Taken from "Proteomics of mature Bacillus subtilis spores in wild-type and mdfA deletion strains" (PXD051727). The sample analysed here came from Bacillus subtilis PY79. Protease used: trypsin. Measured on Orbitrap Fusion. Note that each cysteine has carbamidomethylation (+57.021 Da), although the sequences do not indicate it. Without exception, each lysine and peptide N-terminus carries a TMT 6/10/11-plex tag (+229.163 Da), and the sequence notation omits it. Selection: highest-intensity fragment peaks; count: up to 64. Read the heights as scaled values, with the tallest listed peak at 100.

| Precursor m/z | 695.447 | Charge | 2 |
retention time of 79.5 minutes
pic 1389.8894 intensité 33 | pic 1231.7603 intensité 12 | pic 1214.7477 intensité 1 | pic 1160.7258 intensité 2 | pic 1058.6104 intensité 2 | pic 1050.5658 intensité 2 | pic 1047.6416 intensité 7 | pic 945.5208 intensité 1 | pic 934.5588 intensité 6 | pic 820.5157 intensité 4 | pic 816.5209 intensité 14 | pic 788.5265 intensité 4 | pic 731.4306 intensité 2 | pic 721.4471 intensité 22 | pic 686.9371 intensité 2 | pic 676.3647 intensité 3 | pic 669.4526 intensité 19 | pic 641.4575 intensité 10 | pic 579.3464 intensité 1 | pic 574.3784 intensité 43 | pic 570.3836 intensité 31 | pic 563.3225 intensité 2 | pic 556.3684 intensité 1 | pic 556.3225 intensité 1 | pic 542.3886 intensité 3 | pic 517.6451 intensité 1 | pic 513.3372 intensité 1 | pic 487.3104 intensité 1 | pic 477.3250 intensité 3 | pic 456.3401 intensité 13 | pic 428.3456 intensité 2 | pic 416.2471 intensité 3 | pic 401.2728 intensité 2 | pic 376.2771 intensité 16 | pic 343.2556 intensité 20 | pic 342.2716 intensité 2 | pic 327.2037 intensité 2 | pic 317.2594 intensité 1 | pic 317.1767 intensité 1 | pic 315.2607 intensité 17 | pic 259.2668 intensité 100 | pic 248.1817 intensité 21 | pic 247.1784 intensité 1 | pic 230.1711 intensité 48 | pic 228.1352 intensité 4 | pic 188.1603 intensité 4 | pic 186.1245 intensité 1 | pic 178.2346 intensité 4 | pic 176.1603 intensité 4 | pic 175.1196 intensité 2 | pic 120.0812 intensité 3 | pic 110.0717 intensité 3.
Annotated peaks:
m/z 120.0812: Imm-F
m/z 228.1352: int LN
m/z 230.1711: cleaved tag
m/z 315.2607: a1
m/z 327.2037: int LNV
m/z 343.2556: b1
m/z 376.2771: y1
m/z 428.3456: a2
m/z 456.3401: b2
m/z 477.3250: y2
m/z 542.3886: a3
m/z 556.3684: y3-H2O
m/z 570.3836: b3
m/z 574.3784: y3
m/z 641.4575: a4
m/z 669.4526: b4
m/z 686.9371: precursor-NH3 2+
m/z 721.4471: y4
m/z 788.5265: a5
m/z 816.5209: b5
m/z 820.5157: y5
m/z 934.5588: y6
m/z 1047.6416: y7
m/z 1389.8894: precursor
Interpretation: ILNVFPTK - 99%
Elemental formula: C61[13C]8H114N12[15N]2O15; Calculated monoisotopic mass: 1388.8797 Da; Matched intensity: 64%; Protein: PTS system glucose-specific EIICBA component (ptsG, P20166); Location: 597-604; Protein's organism: Bacillus subtilis; Precursor neutral mass: 1388.879 Da